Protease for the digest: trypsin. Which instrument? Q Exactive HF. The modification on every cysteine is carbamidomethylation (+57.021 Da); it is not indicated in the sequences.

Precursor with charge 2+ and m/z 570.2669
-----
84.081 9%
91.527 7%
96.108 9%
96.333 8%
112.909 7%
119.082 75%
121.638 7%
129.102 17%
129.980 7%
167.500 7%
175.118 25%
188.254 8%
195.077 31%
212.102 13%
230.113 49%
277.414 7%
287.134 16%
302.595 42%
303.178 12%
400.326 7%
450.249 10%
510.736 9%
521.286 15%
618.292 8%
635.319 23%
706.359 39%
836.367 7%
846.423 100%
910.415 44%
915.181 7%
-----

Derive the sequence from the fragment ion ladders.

At charge 2+, a precursor m/z of 570.2669 gives a neutral mass of 1138.519 Da.

With water plus a proton (19.018) as the starting point, the y ladder from the C-terminus reads:
y1 175.118: +156.100 = R
y2 303.178: +128.060 = Q
y3 450.249: +147.071 = F
y4 521.286: +71.037 = A
y5 635.319: +114.033 = N
y6 706.359: +71.040 = A
y8 910.415: +204.056 = a gap (could be G + M(+15.99), in either order)
End of the y ladder to MH+: 229.11 = a gap (could be Q + T, in either order)

b-ion ladder, read starting at the N-terminus, from a single proton (1.007):
b2 230.113: +229.106 = a gap (could be Q + T, in either order)
b3 287.134: +57.021 = G

From b 287.134, y 706.359 and the neutral mass: 147.04 = M(+15.99)

The steps fix {229.106}GM[Oxidation]ANAFQR, where a mass stands for residues that they leave open.

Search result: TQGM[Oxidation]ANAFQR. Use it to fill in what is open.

Gap 229.106 -> TQ (229.106)
The peptide's calculated mass is 1138.519 Da.

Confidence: very high
Peak identities: y8-CH4SO = 846.423; b2 = 230.113; y8 = 910.415; y6 = 706.359; y1 = 175.118; y5 = 635.319; b3 = 287.134; y4 = 521.286; b2-H2O = 212.102; y2 = 303.178; y3 = 450.249; y5-NH3 = 618.292; y7-NH3 = 836.367